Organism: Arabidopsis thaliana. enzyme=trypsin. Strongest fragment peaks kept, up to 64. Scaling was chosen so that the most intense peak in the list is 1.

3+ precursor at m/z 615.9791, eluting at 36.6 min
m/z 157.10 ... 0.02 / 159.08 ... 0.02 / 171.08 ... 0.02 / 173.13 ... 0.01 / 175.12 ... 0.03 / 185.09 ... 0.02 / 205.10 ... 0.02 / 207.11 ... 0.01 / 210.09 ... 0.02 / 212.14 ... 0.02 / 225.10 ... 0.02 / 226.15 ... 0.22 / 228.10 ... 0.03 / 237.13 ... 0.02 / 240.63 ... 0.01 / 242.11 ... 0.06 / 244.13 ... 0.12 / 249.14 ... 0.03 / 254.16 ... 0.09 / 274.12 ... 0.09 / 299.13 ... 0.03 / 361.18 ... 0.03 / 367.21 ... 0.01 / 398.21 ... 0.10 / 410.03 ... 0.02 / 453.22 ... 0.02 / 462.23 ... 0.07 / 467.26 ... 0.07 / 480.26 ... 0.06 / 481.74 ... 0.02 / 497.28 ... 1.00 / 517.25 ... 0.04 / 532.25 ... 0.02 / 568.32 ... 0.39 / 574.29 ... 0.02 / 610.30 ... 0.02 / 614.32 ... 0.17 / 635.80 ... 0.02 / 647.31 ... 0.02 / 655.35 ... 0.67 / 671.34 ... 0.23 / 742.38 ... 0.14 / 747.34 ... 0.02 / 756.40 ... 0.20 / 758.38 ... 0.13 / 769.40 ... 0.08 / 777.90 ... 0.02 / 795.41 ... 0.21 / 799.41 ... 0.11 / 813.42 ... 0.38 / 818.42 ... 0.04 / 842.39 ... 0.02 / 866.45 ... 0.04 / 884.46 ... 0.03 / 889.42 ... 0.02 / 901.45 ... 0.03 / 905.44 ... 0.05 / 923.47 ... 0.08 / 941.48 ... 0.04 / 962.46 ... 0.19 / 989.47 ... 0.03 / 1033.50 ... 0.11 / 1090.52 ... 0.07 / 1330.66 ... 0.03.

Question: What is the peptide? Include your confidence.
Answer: GSFPKPSGFGAGTSAPRPQ, probability 0.99

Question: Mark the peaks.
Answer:
  497.28 y4
  655.35 y6
  568.32 y5
  813.42 y8
  226.15 internal PK
  795.41 y8-18
  756.40 y7
  962.46 b10
  614.32 b6
  758.38 b8
  244.13 y2
  1033.50 b11
  398.21 y8-18^2
  274.12 b3-18
  254.16 internal PR
  923.47 y10-18
  467.26 internal PKPSG
  462.23 y10-18^2
  1090.52 b12
  242.11 internal PSG
  480.26 y4-17
  905.44 b9
  941.48 y10
  866.45 y9-18
  517.25 b11^2
  249.14 y4^2
  884.46 y9
  481.74 b10^2
  777.90 y16^2
  159.08 internal GT
  610.30 prec-17^3
  185.09 internal PS
  453.22 b9^2
  157.10 internal PS-28
  205.10 internal GF
  240.63 y4-17^2

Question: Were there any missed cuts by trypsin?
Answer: Missed cleavages: none.

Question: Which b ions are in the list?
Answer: b6, b8, b9, b10, b11 and b12.